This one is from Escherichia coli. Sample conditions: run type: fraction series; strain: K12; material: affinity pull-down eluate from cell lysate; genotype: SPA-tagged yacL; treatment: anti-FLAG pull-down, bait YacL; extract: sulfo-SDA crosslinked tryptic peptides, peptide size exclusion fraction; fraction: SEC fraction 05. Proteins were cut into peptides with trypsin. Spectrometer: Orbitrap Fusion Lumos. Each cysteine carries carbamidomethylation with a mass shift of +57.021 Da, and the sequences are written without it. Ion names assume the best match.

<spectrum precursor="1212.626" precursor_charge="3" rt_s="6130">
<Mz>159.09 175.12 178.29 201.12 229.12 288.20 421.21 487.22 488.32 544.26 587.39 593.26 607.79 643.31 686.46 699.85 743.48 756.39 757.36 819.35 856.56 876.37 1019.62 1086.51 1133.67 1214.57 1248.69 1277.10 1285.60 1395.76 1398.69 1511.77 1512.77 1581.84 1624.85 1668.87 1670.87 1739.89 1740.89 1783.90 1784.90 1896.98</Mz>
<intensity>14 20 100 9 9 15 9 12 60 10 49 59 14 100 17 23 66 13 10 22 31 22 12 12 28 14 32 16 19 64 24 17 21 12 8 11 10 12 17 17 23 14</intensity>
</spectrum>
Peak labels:
| m/z | ion |
|---|---|
| 743.48 | y7 |
| 1395.76 | y12 |
| 488.32 | y4 |
| 593.26 | internal PPPEGD |
| 587.39 | y5 |
| 1248.69 | y11 |
| 856.56 | y8 |
| 1133.67 | y10 |
| 1784.90 | y15+i |
| 175.12 | y1 |
| 686.46 | y6 |
| 1783.90 | y15 |
| 1740.89 | b17+i |
| 288.20 | y2 |
| 159.09 | imm W |
| 1896.98 | y16 |
| 1581.84 | y13 |
| 1739.89 | b17 |
| 1019.62 | y9 |
| 1668.87 | y14 |
| 201.12 | a2 |
| 229.12 | b2 |
| 421.21 | internal PPPE |
Best match: DIPPPEGDPEGPLQALIIDSWFDNYLGVVSLIR, probability 0.99
PTMs: none | Formula: C168H255N39O51 | Calculated mass: 3634.8559 Da | Bond coverage: 16 of 32 | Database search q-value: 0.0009 | Protein: Elongation factor 4 (lepA, P60787) | Taxon: Escherichia coli | Observed mass: 3634.856 Da | Order taken from the database: D1-I2, P3-I17, S30-L31